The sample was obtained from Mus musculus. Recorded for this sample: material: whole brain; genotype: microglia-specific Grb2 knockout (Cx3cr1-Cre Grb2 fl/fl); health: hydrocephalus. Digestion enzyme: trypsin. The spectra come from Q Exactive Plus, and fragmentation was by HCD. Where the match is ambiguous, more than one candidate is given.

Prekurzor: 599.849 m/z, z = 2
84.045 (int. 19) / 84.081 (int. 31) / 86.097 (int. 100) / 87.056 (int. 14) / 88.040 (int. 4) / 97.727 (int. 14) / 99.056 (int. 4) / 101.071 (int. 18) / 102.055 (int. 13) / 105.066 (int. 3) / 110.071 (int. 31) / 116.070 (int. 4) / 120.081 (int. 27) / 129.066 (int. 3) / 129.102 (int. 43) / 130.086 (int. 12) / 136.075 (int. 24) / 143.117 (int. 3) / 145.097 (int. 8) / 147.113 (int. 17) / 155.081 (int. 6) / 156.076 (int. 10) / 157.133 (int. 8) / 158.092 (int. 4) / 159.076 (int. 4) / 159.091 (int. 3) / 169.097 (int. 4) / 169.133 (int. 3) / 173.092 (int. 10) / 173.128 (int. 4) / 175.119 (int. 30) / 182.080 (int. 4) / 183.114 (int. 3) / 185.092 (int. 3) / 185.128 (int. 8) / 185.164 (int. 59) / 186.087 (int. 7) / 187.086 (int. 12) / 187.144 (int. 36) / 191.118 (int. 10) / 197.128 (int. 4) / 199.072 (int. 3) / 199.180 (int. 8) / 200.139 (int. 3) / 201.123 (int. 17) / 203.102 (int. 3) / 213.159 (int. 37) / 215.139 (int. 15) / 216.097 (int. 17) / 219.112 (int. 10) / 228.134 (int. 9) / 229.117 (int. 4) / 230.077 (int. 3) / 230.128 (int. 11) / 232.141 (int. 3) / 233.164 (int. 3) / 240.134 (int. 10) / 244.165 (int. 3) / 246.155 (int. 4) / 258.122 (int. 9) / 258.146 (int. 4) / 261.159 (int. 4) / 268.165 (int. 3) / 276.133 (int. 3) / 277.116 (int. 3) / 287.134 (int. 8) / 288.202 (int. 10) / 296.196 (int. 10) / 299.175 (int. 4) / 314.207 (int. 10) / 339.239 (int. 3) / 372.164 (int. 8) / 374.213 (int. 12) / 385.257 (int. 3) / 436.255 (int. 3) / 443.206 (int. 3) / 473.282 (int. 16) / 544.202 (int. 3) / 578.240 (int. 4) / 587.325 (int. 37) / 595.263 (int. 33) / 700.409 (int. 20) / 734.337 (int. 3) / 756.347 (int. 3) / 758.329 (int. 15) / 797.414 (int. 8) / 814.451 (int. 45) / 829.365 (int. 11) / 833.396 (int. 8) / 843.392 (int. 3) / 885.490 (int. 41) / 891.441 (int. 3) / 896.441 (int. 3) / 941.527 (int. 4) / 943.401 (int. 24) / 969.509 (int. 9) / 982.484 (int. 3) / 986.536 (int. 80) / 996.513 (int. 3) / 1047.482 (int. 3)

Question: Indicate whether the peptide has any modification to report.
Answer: Modifications to report: none.

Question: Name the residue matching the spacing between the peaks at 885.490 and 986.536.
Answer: Spacing 101.046 -> threonine (T), residue mass 101.048.

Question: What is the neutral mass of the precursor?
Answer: From (m/z − 1.00728) × 2 we get 1197.683 Da.

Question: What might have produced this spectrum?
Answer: VLTANLNVQAR (confidence 99%)

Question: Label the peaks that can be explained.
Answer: immonium L/I 86.10, y9 986.54, a2 185.16, y7 814.45, y8 885.49, b2 213.16, y5 587.33, internal-LT-CO 187.14, y1 175.12, y6 700.41, immonium Q-NH3 84.05, immonium Q 101.07, y4 473.28, internal-LT 215.14, immonium N 87.06, y3 374.21, b3 314.21, internal-TA 173.09, b3-H2O 296.20, y9-NH3 969.51, internal-NL 228.13, internal-TA-CO 145.10, internal-TAN 287.13, internal-AN 186.09, internal-TA-H2O 155.08, y2 246.16, internal-LT-H2O 197.13, y1-NH3 158.09, internal-NL-CO 200.14

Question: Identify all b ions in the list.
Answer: b2 and b3.